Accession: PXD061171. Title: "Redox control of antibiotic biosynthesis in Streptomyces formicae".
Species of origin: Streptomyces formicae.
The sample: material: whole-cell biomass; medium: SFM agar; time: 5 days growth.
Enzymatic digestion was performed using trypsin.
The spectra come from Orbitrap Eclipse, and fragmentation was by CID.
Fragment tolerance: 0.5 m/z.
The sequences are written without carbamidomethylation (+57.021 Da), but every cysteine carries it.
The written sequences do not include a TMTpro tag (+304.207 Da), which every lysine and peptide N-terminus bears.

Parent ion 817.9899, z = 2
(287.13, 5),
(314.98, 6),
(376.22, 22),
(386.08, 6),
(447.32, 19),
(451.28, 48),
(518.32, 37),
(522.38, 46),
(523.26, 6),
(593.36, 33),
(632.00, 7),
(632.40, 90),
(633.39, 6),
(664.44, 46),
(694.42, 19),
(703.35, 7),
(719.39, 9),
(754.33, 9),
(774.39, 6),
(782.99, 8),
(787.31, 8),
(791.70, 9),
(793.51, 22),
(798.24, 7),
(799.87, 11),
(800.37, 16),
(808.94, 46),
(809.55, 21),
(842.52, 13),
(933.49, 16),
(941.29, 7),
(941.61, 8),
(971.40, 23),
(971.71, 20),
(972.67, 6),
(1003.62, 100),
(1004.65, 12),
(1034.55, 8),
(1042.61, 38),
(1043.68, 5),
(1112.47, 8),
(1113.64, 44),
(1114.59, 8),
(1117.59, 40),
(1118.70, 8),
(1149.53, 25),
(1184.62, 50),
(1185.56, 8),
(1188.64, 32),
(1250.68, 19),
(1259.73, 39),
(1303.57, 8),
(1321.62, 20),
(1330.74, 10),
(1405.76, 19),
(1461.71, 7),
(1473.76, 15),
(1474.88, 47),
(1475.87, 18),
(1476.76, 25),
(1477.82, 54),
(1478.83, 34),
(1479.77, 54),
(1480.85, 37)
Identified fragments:
451.28	y1 +K
522.38	y2 +A
593.36	y3 +A
664.44	y4 +A
793.51	y5 +E
1003.62	y7 +PL
1117.59	y8 +N
1188.64	y9 +A
1259.73	y10 +A
376.22	b1 +A
447.32	b2 +A
518.32	b3 +A
632.40	b4 +N
842.52	b6 +PL
971.40	b7 +E
1042.61	b8 +A
1113.64	b9 +A
1184.62	b10 +A
808.94	parent-H2O++
523.26	y2 M+1
633.39	b4 M+1
1004.65	y7 M+1
1043.68	b8 M+1
1114.59	b9 M+1
1118.70	y8 M+1
1185.56	b10 M+1
Call: AAANPLEAAAK, probability 0.99
Modified residues: only the fixed ones
Calculated mass: 1633.9649 Da
Precursor mass error: +0.2 ppm
Matched intensity: 58%
Backbone bonds with an ion: 9 of 10
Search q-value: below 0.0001
Source protein: Succinate--CoA ligase [ADP-forming] subunit beta (sucC, A0A291QEH8)
Protein positions: 229-239
Neutral mass: 1633.965 Da